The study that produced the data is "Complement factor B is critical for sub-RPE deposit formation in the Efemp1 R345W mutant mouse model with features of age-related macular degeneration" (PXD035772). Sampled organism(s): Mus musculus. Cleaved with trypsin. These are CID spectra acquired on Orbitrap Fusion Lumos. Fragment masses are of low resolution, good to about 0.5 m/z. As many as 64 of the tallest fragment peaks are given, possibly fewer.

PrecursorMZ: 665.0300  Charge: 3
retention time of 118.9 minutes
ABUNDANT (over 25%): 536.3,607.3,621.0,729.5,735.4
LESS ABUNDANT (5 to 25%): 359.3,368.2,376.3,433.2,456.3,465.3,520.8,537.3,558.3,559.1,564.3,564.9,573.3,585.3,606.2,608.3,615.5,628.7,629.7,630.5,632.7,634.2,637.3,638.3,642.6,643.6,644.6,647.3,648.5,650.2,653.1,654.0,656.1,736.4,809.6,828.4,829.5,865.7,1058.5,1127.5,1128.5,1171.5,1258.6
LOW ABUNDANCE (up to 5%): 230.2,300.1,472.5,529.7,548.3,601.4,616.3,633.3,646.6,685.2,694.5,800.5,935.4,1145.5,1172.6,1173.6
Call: [TMT6plex]-NQIGSVTESLQAC[Carbamidomethyl]K[TMT6plex], 75% or [TMT6plex]-NQIGSVTESIQAC[Carbamidomethyl]K[TMT6plex], 25%
The I/L forms fit the peaks equally well.
Assignments, taking the likeliest candidate: 376.3 is y1+ | 536.3 is y2+ | 607.3 is y3+ | 735.4 is y4+ | 368.2 is y4++ | 935.4 is y6+ | 632.7 is y9++ | 585.3 is b3+ | 828.4 is b6+ | 465.3 is b7++ | 1058.5 is b8+ | 1145.5 is b9+ | 573.3 is b9++ | 1258.6 is b10+ | 629.7 is b10++ | 729.5 is b12++ | 809.6 is b13++ | 359.3 is y1-NH3+ | 456.3 is b7-H2O++ | 520.8 is b8-H2O++ | 1127.5 is b9-H2O+ | 564.3 is b9-H2O++ | 621.0 is b10-H2O++ | 537.3 is y2+ isotope | 608.3 is y3+ isotope | 736.4 is y4+ isotope | 829.5 is b6+ isotope